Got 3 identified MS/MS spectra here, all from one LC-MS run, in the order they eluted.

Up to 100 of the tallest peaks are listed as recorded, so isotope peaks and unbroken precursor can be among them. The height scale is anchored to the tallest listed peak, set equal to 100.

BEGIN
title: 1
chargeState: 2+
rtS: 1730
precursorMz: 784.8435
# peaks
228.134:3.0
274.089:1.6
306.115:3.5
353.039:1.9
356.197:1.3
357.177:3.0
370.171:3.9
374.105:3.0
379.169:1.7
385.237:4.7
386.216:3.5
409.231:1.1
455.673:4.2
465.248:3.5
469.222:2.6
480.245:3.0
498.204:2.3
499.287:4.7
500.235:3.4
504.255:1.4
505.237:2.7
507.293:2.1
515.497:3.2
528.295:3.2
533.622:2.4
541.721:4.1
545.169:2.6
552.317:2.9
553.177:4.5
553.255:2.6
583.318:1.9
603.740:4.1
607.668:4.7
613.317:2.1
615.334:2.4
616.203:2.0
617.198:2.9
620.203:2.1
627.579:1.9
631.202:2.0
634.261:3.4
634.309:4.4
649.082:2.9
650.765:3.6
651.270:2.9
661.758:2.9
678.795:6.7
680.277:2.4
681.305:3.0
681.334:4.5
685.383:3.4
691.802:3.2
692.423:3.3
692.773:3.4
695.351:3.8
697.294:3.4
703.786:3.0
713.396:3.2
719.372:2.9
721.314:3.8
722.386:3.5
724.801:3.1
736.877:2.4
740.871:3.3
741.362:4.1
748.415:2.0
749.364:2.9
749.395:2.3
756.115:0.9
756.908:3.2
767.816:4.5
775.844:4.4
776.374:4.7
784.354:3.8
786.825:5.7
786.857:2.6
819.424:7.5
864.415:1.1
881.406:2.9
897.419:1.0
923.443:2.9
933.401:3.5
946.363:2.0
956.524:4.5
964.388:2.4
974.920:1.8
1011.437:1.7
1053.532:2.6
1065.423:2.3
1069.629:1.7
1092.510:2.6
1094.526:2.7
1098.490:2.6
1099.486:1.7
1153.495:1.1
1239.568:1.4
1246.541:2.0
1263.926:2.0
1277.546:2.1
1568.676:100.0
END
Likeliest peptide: GEHFSDFGSTWNGK
Chance of being right: 90%
Chemical formula: C70H93N19O23
Mass error: +2.1 ppm
Matched intensity: 33%
Cleavages seen: 6 of 13
Identified fragments:
ion	m/z
b3-18	306.115
y4	504.255
y12^2	691.802
y7	749.364
precursor-18^2	775.844
b9-18	946.363
b9	964.388
y9	1011.437
b10	1065.423
y10	1098.490
y10 isotope	1099.486
precursor	1568.676

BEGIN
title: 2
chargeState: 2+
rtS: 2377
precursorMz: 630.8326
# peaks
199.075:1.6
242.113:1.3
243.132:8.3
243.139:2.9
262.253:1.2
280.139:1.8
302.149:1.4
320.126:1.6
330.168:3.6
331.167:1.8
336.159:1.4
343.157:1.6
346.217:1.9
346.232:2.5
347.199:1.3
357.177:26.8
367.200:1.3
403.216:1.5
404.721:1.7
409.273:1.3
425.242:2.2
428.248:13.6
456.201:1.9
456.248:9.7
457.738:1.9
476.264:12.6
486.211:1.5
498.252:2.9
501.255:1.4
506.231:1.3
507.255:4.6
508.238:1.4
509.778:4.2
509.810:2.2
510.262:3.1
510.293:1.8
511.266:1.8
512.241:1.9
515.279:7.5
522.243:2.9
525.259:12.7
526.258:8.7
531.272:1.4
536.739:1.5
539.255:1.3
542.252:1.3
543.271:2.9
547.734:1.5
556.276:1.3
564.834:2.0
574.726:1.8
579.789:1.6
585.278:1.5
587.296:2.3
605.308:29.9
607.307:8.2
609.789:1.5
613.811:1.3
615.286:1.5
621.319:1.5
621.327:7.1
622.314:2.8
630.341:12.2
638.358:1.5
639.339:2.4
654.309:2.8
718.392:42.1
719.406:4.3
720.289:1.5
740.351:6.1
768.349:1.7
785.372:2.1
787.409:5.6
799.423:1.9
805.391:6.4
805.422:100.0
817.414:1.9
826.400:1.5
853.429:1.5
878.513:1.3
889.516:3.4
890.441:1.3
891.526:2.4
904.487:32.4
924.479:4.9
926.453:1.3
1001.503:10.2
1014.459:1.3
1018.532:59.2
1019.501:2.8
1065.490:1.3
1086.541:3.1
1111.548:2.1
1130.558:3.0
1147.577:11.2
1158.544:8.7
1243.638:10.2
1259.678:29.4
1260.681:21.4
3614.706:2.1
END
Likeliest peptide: LENVSLEMLGR
Chance of being right: 99%
Chemical formula: C53H93N15O18S
Mass error: -3.0 ppm
Matched intensity: 61%
Cleavages seen: 8 of 10
Identified fragments:
ion	m/z
b2	243.132
int(SLE)	330.168
b3	357.177
y7^2	403.216
a4	428.248
b4	456.248
y4	476.264
y9-17^2	501.255
y9^2	509.778
a5	515.279
b5	543.271
y5-18	587.296
y5	605.308
precursor-17^2	622.314
b6-18	638.358
b6-17	639.339
y6	718.392
y7-18	787.409
y7	805.422
y8	904.487
y9-17	1001.503
y9	1018.532
b10	1086.541
y10-17	1130.558
y10	1147.577

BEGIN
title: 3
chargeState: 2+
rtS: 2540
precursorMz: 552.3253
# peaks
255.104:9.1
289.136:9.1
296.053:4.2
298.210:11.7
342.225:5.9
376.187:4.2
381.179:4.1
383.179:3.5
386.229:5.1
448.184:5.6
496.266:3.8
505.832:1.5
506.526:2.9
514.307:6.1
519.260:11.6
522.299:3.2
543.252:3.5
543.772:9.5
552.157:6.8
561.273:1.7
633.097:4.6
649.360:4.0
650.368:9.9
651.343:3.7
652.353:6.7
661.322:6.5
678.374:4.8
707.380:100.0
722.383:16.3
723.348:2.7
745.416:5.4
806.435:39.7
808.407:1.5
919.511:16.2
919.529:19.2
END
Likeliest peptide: ALLVGGADFIK
Chance of being right: 90%
Chemical formula: C52H86N12O14
Mass error: -2.4 ppm
Matched intensity: 50%
Cleavages seen: 4 of 10
Identified fragments:
ion	m/z
b3	298.210
int(DFI)	376.187
y4	522.299
y7	707.380
y8	806.435
y9	919.529

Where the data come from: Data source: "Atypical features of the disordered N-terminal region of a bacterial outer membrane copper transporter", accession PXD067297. The material is from Caulobacter vibrioides NA1000. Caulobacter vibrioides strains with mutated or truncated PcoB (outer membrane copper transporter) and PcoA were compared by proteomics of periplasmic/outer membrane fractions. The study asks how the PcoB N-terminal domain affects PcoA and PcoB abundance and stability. Sample conditions: strain: NA1000; medium: PYE. Protease: trypsin. Data were collected on timsTOF Pro.